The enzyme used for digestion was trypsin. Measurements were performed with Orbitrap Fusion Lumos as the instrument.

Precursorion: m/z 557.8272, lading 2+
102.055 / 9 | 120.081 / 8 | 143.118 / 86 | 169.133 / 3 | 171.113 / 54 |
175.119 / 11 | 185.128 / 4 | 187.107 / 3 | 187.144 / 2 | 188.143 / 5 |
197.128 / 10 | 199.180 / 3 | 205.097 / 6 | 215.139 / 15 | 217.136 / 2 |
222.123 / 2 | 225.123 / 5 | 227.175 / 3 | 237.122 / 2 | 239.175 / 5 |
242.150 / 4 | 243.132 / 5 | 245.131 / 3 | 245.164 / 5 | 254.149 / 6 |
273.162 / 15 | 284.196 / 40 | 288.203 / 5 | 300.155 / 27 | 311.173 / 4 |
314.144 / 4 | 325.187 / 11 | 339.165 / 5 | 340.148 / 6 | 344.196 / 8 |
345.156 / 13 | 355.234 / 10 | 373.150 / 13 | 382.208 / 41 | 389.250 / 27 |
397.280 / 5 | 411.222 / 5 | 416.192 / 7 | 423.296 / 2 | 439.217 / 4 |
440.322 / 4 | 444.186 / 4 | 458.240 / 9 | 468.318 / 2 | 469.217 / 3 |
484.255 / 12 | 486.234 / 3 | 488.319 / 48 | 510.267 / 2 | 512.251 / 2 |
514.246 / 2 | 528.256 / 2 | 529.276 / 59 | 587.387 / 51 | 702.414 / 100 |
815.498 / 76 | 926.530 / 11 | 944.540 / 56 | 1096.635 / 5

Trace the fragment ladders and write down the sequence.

Taking the precursor at m/z 557.8272 with its charge of 2+, we get a neutral mass of 1113.640 Da.

y ladder as read from the C-terminus, with water plus a proton (19.018) as the base:
y1 175.119: +156.101 = R
y2 288.203: +113.084 = L/I
y3 389.250: +101.047 = T
y4 488.319: +99.069 = V
y5 587.387: +99.068 = V
y6 702.414: +115.027 = D
y7 815.498: +113.084 = L/I
y8 944.540: +129.042 = E
From the end of the y ladder to the whole peptide (MH+): 170.11 = perhaps A + V, or G + L/I (order unknown)

The b ions, taken from the N-terminus, build up from a proton (1.007):
b2 171.113: +170.106 = perhaps A + V, or G + L/I (order unknown)
b3 300.155: +129.042 = E

Partial sequence: (170.106 Da)ELDVVTLR. I and L are not distinguished.

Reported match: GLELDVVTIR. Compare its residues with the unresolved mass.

- GL: calculated 170.106, observed 170.106
Calculated mass 1113.639 Da; observed 1113.640 Da.

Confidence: very strong, 99%
Matched peaks: 102.055 [immonium E], 143.118 [a2+], 171.113 [b2+], 175.119 [y1+], 187.144 [int. TI-CO], 197.128 [int. TI-H2O], 215.139 [int. TI], 225.123 [int. LE-H2O], 243.132 [int. LE], 288.203 [y2+], 300.155 [b3+], 389.250 [y3+], 488.319 [y4+], 587.387 [y5+], 702.414 [y6+], 815.498 [y7+], 926.530 [y8-H2O+], 944.540 [y8+]